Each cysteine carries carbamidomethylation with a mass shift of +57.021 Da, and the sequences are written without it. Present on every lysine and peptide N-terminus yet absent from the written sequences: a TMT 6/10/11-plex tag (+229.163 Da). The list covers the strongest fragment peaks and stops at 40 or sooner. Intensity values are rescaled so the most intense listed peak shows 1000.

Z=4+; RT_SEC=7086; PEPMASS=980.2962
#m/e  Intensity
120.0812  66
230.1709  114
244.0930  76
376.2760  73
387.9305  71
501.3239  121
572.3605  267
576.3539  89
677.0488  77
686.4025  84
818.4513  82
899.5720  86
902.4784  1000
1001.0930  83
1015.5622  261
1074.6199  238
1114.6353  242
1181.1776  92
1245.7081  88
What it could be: {"SIAAGGTDIVTVDGANVFTGGLNNYLLRPIIAEK": "high"}
Theoretical neutral mass: 3917.1668 Da
Error: -2.8 ppm
Share of listed intensity explained: 90%
Bond coverage: 12 of 33
Organism: Danio rerio
Stretches of unproven order: S1-A3, T7-D8, T11-A15, N16-V17, T19-R28, P29-I31, A32-E33
Fragment ions:
ion	m/z
imm. F	120.08
tag ion	230.17
internal DGA	244.09
y1	376.28
b3	501.32
b4	572.36
y3	576.35
b6	686.40
y6	899.57
b8	902.48
y16^2	1001.09
b9	1015.56
y17^2	1074.62
b10	1114.64
y19^2	1181.18

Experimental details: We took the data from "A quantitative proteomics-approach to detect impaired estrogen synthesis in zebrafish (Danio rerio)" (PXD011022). The specimen is from Danio rerio. Zebrafish were exposed for 21 days to the aromatase inhibitor fadrozole at 0, 0.1, 1 and 10 µg/L in a fish short-term reproduction assay to link aromatase inhibition with reproductive effects. Liver and gonad proteomes of each sex were quantified by TMT-6plex, with the dose groups and replicates pooled into one multiplexed run per tissue. Recorded for this sample: material: testis; time: 21 days exposure. The proteins had been digested by trypsin. Spectra from Q Exactive.